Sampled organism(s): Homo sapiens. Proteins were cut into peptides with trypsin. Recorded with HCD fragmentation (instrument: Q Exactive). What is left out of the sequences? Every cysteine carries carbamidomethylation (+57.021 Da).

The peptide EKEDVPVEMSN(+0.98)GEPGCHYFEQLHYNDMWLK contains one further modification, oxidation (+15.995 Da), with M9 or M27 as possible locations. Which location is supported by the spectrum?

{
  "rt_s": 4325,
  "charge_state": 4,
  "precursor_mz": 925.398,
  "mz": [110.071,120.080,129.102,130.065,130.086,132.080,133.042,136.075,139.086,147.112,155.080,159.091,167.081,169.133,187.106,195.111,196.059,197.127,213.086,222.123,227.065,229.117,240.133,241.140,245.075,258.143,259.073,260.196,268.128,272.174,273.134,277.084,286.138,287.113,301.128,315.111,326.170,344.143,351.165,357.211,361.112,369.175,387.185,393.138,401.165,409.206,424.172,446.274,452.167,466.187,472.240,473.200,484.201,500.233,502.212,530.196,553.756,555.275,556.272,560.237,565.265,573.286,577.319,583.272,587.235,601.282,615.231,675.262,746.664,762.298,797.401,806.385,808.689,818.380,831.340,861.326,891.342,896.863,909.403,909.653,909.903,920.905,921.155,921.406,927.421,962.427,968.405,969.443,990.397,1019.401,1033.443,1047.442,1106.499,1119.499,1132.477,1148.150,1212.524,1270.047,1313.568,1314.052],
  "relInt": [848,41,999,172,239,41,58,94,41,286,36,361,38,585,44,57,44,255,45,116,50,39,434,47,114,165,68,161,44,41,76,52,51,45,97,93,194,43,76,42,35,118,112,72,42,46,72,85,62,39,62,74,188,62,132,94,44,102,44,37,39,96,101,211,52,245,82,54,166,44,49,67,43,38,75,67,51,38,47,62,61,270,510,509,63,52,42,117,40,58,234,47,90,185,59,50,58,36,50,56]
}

y17^3 at 746.664, y7 at 969.443 and y17^2 at 1119.499 will fit M9 but will not fit M27. Localized to M9: EKEDVPVEM(+15.99)SN(+0.98)GEPGCHYFEQLHYNDMWLK.

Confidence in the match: 0.95
Assignments: [(110.071, "imm. H"), (120.080, "imm. F"), (129.102, "y1-H2O"), (130.086, "y1-NH3"), (133.042, "imm. C(cam)"), (136.075, "imm. Y"), (147.112, "y1"), (155.080, "int(PG)"), (159.091, "imm. W"), (169.133, "int(VP-CO)"), (197.127, "int(VP)"), (227.065, "int(ED-H2O)"), (229.117, "int(VE)"), (240.133, "b2-H2O"), (245.075, "int(ED)"), (258.143, "b2"), (259.073, "int(EM(+15.99)-H2O)"), (260.196, "y2"), (273.134, "int(HY-CO)"), (277.084, "int(EM(+15.99))"), (301.128, "int(HY)"), (315.111, "int(PGC)"), (326.170, "int(PVE)"), (344.143, "int(EDV)"), (369.175, "b3-H2O"), (387.185, "b3"), (393.138, "int(YND)"), (446.274, "y3"), (452.167, "int(PGCH)"), (472.240, "int(KEDV)"), (484.201, "b4-H2O"), (502.212, "b4"), (530.196, "int(HYND)"), (553.756, "y8^2"), (560.237, "int(PVEM(+15.99)S)"), (573.286, "a5"), (577.319, "y4"), (583.272, "b5-H2O"), (601.282, "b5"), (615.231, "int(PGCHY)"), (675.262, "int(PVEM(+15.99)SN(+0.98))"), (746.664, "y17^3"), (762.298, "int(PGCHYF)"), (797.401, "b7"), (806.385, "y6"), (808.689, "y19^3"), (909.403, "b8-NH3"), (920.905, "precursor-H2O^4"), (921.155, "precursor-NH3^4"), (921.406, "precursor-NH3^4 13C"), (969.443, "y7"), (1033.443, "y25^3"), (1106.499, "y8"), (1119.499, "y17^2"), (1212.524, "y19^2"), (1270.047, "y20^2"), (1313.568, "y21^2")]